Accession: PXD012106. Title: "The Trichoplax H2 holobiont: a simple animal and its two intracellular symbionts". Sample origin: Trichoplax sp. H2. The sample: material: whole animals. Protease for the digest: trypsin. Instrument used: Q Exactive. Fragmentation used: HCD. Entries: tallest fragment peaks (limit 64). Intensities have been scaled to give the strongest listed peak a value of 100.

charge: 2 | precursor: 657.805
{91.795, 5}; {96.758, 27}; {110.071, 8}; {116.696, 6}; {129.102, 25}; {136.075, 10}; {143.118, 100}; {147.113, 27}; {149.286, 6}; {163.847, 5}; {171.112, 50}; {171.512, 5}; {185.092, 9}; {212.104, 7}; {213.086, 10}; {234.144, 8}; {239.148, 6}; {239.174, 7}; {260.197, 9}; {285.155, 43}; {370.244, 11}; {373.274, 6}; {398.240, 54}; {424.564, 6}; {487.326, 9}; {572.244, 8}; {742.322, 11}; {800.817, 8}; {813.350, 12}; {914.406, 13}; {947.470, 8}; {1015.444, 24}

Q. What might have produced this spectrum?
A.
#1 GLETTATYDESK - secure

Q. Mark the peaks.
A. y1-H2O (129.102), immonium Y (136.075), a2 (143.118), y1 (147.113), b2 (171.112), y2 (234.144), y6 (742.322), y8 (914.406)